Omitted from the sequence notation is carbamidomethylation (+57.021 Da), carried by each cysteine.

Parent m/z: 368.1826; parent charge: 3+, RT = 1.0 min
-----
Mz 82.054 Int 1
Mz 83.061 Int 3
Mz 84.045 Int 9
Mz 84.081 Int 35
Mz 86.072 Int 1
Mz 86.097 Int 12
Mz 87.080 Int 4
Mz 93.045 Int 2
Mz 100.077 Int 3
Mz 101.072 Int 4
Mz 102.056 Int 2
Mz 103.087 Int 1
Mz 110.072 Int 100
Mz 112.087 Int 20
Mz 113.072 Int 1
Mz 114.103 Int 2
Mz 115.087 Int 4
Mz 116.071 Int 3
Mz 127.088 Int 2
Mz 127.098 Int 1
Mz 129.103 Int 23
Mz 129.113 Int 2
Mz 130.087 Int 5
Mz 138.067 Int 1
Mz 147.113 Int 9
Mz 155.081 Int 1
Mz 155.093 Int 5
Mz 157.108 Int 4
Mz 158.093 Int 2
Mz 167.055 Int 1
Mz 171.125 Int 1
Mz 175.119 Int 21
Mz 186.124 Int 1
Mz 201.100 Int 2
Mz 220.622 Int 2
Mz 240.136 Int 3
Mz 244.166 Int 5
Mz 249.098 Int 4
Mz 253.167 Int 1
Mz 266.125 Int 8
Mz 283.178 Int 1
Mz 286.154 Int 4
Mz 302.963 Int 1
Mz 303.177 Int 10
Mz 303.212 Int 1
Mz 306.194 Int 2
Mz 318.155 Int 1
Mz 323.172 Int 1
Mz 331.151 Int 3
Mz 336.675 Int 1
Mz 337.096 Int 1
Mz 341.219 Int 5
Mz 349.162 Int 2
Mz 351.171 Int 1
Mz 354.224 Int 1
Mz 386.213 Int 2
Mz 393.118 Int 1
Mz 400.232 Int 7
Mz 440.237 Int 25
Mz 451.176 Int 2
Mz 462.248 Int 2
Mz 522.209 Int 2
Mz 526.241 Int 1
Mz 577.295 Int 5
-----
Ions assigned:
ion	m/z
y1	175.119
y2	303.177
y3	440.237
y3^2	220.622
y4	577.295
b2	266.125
b4	526.241
y1-H2O	157.108
y1-NH3	158.093
y2-NH3	286.154
b2-NH3	249.098
b3-CH4SO	349.162
b4-CH4SO	462.248
immonium Q-NH3	84.045
immonium L/I	86.097
immonium Q	101.072
immonium H	110.072
immonium R-NH3	112.087
immonium R	129.113
Proposed sequence: HQM(+15.99)LHHQR
Confidence in the match: high, 98%
Alternative assignments: nothing close
Calculated monoisotopic mass: 1101.5250 Da
Intensity explained: 60%
Bond coverage: 5 of 7
Neutral mass: 1101.526 Da
Order not fixed by the main ion series: H1-Q2, M3-L4

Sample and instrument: Sampled organism(s): Homo sapiens. Experimental condition: material: cell line; strain: OVCAR3. The proteins underwent trypsin digestion. Fragmentation used: HCD.